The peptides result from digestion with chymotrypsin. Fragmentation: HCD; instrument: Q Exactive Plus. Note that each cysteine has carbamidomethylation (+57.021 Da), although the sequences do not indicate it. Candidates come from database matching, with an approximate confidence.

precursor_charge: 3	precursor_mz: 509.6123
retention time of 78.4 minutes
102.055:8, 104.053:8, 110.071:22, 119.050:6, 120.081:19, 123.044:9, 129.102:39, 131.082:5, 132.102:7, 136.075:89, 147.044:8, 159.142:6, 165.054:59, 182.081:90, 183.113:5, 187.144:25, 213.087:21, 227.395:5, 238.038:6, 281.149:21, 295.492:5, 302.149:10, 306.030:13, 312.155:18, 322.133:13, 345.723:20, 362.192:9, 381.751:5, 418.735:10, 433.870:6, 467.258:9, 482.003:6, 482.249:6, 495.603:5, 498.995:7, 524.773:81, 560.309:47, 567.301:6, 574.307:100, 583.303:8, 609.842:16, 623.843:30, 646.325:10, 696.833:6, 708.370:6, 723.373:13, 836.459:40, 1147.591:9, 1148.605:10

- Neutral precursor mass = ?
  Subtract 1.00728 from the m/z and multiply the result by 3: 1525.815 Da.

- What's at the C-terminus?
  Y, tyrosine.

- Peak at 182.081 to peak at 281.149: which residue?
  A residue mass of 99.068, that of valine (V), matches the observed gap of 99.068.

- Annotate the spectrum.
  102.055,imm E
110.071,imm H
136.075,imm Y
182.081,y1
213.087,PD internal
281.149,y2
312.155,PDV internal
362.192,b6 2+
418.735,b7 2+
467.258,b8 2+
524.773,b9 2+
574.307,b10 2+
623.843,b11 2+
723.373,b6
836.459,b7

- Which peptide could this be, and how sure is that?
  KSLQEHLPDVVVY (confident, 99%)

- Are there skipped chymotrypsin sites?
  The peptide has 1, after L3.

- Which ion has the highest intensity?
  The signal at m/z 574.307 is annotated b10 2+: the first 10 residues (KSLQEHLPDV), charge 2+.